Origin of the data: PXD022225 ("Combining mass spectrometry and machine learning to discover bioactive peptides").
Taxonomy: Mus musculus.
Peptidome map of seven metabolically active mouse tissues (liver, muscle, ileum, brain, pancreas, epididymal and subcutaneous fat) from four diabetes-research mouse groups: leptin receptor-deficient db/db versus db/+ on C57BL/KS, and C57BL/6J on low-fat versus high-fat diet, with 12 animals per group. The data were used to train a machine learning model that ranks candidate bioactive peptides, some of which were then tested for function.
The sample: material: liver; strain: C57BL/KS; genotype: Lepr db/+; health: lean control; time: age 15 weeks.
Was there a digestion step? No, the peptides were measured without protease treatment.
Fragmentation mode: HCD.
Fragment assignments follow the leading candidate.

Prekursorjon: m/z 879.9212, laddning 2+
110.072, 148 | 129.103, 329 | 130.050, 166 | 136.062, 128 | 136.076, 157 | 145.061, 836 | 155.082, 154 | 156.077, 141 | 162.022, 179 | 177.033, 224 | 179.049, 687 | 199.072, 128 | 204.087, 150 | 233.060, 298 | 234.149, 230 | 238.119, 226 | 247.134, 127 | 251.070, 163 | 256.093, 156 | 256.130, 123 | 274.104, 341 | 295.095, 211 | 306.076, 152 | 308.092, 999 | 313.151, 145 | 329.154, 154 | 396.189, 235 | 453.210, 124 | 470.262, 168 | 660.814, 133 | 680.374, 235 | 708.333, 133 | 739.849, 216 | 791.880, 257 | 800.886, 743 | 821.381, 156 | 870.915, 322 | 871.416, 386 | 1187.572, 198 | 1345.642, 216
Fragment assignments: y5 = 680.374; y10 = 1187.572; y12 = 1345.642; y15^2 = 800.886; b3 = 256.130; b4 = 313.151; b15^2 = 739.849; b16^2 = 821.381; y15-H2O^2 = 791.880; b3-H2O = 238.119; b5-H2O = 396.189; b6-H2O = 453.210; precursor-H2O^2 = 870.915; imm Y = 136.076; precursor-H2O^2 isotope = 871.416
Best hit: TGPGTGTGTAYDRKDYV - confident
Modified residues: none | Monoisotopic mass: 1757.8220 Da | Mass error: +3.3 ppm | Share of listed intensity explained: 36% | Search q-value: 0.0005 | From protein: Claudin-3 (Cldn3, Q9Z0G9) | Residues: 203-219 | Taxon: Mus musculus | Order taken from the database: T1-G2, G6-T7, G8-D12, R13-D15